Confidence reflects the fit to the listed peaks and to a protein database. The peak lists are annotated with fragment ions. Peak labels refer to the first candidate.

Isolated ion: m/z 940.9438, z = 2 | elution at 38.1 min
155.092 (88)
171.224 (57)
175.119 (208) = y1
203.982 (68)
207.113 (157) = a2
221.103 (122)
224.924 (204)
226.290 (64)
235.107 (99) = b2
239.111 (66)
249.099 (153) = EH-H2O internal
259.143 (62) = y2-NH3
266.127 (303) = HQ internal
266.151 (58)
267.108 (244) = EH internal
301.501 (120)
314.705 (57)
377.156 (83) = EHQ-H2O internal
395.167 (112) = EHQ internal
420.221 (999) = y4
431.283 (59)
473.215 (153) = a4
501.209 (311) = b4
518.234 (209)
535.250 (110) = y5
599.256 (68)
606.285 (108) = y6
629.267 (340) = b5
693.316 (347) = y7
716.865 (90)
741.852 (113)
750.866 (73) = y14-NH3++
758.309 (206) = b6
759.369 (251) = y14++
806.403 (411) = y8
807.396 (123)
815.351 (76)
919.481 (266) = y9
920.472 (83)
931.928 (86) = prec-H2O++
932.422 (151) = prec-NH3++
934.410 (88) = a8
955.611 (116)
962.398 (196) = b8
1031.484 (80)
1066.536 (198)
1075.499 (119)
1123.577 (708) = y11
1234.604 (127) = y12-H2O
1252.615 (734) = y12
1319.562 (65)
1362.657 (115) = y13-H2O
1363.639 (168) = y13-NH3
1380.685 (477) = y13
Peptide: AYEHQEGFILSADGSTR
Estimated probability: 0.99
PTMs: none | Molecular formula: C81H121N23O29 | Share of listed intensity explained: 77% | Cleavages seen: 12 of 16 | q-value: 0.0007 | Order not shown by the fragments: A1-Y2, G7-F8, G14-T16

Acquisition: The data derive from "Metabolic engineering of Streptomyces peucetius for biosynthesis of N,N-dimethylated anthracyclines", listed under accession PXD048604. Species of origin: Streptomyces peucetius subsp. caesius. The digestion used trypsin. These are HCD spectra acquired on Q Exactive HF.